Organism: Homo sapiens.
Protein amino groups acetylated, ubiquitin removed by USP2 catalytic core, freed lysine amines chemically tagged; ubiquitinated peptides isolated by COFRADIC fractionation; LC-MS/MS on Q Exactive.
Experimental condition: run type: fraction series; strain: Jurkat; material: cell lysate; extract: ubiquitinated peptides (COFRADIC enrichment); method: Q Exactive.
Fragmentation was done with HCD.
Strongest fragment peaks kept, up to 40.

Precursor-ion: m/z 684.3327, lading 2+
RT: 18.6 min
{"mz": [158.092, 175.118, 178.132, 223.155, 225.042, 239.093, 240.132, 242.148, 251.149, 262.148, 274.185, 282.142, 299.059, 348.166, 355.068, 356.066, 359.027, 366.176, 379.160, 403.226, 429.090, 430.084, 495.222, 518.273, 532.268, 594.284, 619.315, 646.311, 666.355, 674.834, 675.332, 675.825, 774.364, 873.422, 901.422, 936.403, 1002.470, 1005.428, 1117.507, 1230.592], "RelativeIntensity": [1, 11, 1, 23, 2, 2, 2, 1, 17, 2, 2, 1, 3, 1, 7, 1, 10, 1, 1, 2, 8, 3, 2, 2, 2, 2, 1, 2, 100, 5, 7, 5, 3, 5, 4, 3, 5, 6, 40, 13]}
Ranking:
#1 HIDEVQNEIDR [0.99]
Theoretical neutral mass: 1366.6477 Da | Backbone bonds with an ion: 9 of 10 | Stretches of unproven order: I9-D10
Peaks accounted for: 1117.507 y9; 223.155 a2; 251.149 b2; 1230.592 y10; 175.118 y1; 675.332 prec-H2O^2+; 1002.470 y8; 675.825 prec-NH3^2+; 873.422 y7; 774.364 y6; 495.222 b4; 646.311 y5; 594.284 b5; 403.226 y3; 532.268 y4; 348.166 b3-H2O; 366.176 b3; 158.092 y1-NH3